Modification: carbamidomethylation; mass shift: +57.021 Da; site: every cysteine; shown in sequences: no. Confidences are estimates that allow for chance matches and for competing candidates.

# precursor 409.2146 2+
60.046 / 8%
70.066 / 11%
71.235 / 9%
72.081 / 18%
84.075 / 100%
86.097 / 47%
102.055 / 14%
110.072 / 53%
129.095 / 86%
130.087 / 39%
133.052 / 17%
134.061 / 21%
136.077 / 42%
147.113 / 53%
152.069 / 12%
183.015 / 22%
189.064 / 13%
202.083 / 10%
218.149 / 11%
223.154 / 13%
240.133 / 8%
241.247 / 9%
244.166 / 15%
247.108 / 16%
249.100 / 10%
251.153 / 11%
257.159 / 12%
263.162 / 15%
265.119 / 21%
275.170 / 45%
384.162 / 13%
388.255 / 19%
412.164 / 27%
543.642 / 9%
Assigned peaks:
* 86.097 = imm(L/I)
* 102.055 = a1
* 110.072 = imm(H)
* 130.087 = y1-NH3
* 136.077 = imm(Y)
* 147.113 = y1
* 218.149 = y2
* 257.159 = y3-H2O
* 263.162 = y5++
* 265.119 = a2
* 275.170 = y3
* 388.255 = y4
* 412.164 = b3-H2O
Candidate: EYHIGAK (prob. 98%)
Modifications: none | Calculated monoisotopic mass: 816.4130 Da | Share of listed intensity explained: 48% | Bonds covered: 5 of 6 | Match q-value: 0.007 | Measured neutral mass: 816.415 Da | Order not shown by the fragments: E1-Y2

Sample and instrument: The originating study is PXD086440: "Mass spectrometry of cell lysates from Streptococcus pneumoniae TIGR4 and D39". Species in the dataset: Streptococcus pneumoniae TIGR4 and Streptococcus pneumoniae D39. Proteolysis was carried out with trypsin. Acquisition was done on Q Exactive HF.